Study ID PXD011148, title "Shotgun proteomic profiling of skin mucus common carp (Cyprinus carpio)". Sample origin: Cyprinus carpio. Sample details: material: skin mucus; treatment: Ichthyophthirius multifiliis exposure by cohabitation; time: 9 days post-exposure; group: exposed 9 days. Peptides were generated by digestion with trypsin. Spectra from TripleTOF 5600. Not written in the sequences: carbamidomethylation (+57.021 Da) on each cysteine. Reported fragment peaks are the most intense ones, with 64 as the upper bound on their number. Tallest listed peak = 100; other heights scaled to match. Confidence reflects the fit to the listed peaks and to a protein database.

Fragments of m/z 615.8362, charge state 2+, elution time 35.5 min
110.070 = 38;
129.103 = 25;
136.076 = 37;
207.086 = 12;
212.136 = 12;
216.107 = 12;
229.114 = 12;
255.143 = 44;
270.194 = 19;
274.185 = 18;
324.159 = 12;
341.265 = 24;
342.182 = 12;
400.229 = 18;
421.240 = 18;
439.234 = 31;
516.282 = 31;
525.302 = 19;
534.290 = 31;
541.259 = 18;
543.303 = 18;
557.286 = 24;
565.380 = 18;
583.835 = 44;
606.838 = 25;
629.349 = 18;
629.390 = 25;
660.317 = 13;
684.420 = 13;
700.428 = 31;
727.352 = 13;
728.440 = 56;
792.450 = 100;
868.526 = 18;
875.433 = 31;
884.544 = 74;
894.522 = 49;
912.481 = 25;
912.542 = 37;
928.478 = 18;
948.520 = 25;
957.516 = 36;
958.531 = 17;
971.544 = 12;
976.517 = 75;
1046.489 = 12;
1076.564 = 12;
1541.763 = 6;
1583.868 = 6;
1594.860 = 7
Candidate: IRVM[Oxidation]LYPSHV - 99%
Molecular formula: C56H91N15O14S
Theoretical neutral mass: 1229.6591 Da
Precursor error: -1.0 ppm
Share of listed intensity explained: 37%
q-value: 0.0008
Measured neutral mass: 1229.658 Da
Peak assignments:
m/z 110.070: immonium H
m/z 136.076: immonium Y
m/z 255.143: y2
m/z 270.194: b2
m/z 341.265: a3
m/z 342.182: y3
m/z 439.234: y4
m/z 606.838: precursor-H2O(2+)
m/z 629.390: b5
m/z 792.450: b6
m/z 912.542: b8-CH4SO
m/z 958.531: b8-H2O
m/z 976.517: b8